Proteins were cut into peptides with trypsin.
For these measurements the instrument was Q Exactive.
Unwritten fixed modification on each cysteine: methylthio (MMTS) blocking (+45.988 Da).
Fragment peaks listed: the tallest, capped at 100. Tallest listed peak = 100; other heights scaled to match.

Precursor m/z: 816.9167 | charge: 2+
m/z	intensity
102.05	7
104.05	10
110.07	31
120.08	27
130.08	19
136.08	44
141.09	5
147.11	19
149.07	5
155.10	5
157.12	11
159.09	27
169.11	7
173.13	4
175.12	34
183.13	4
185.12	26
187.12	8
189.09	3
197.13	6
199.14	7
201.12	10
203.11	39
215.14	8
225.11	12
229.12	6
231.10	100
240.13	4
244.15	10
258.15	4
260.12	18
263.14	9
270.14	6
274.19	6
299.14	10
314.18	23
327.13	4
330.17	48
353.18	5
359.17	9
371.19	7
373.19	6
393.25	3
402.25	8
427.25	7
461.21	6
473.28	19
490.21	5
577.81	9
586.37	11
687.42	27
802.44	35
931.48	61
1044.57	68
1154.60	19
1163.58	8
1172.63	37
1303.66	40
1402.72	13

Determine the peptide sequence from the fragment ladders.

With a charge of 2+, the precursor at m/z 816.9167 amounts to 1631.819 Da as a neutral molecule.

y ladder, read from the C-terminal end, beginning with water plus a proton (19.018):
y1 175.12: +156.10 = R
y2 274.19: +99.07 = V
y3 402.25: +128.06 = Q
y4 473.28: +71.03 = A
y5 586.37: +113.09 = L/I
y6 687.42: +101.05 = T
y7 802.44: +115.02 = D
y8 931.48: +129.04 = E
y9 1044.57: +113.09 = L/I
y10 1172.63: +128.06 = Q
y11 1303.66: +131.03 = M
From: last y ion; to: whole peptide (MH+); difference: 329.17 = an open gap

b series, read from the N-terminus, beginning at a proton (1.007):
b2 231.10: +230.09 = a gap that may be E + T, or M + V (this step gives no order)
b3 330.17: +99.07 = V
b4 461.21: +131.04 = M

Result: (230.09 Da)VMQLEDTLAQVR, incomplete where a mass is shown. L stands for leucine or isoleucine, which have the same mass.

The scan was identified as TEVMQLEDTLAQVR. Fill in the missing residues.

230.09 = TE (calculated 230.090)
Total: 1631.819 Da calculated, 1631.819 Da from the precursor.

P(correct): 0.99
Ions assigned: {"175.12": "y1 +R", "274.19": "y2 +V", "402.25": "y3 +Q", "473.28": "y4 +A", "586.37": "y5 +L", "687.42": "y6 +T", "802.44": "y7 +D", "931.48": "y8 +E", "1044.57": "y9 +L", "1172.63": "y10 +Q", "1303.66": "y11 +M", "231.10": "b2 +TE", "330.17": "b3 +V", "461.21": "b4 +M", "577.81": "y10-H2O++", "197.13": "internal TL-H2O", "201.12": "internal EV-CO", "215.14": "internal TL", "229.12": "internal EV", "353.18": "internal QLE-H2O", "359.17": "internal VMQ", "371.19": "internal QLE", "373.19": "internal MQL", "102.05": "imm. E", "104.05": "imm. M"}